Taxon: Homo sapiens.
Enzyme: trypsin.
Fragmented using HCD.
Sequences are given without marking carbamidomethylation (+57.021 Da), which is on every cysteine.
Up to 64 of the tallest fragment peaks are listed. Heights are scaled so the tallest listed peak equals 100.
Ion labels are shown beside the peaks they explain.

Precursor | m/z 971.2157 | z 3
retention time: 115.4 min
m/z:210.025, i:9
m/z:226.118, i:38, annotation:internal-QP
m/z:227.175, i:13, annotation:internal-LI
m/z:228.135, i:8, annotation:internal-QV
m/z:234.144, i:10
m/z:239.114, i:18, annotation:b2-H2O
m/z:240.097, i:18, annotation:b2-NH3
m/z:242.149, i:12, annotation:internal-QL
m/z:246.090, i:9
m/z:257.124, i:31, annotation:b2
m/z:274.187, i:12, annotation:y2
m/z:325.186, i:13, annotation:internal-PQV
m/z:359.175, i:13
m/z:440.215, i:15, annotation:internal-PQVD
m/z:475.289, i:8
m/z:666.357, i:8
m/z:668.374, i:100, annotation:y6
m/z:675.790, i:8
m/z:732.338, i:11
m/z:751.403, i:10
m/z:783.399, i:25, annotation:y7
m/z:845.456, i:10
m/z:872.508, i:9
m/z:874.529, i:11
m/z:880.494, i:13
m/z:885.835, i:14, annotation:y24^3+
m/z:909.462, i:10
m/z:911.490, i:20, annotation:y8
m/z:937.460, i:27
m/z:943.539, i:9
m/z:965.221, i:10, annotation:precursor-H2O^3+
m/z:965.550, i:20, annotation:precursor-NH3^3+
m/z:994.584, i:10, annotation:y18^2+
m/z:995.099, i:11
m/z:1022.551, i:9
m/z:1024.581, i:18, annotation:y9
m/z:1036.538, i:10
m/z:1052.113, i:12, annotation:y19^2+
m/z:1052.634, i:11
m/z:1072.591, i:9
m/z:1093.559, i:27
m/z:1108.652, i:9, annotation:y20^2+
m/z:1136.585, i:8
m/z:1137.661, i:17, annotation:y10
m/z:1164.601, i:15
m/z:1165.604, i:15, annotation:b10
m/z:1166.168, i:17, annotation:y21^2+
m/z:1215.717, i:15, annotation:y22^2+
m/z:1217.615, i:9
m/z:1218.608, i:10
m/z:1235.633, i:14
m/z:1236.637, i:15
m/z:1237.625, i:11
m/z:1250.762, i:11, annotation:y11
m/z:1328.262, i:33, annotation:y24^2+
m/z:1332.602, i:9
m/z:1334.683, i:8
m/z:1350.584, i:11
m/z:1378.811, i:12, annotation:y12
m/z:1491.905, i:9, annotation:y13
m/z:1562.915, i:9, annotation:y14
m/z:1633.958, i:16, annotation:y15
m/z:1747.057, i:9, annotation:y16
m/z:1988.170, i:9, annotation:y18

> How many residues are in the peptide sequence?
26 amino acid residues.

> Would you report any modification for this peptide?
Nope.

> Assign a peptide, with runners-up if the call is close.
QQPQVDLDQLIAALQILLKDPAPEVR
Posterior probability: 99%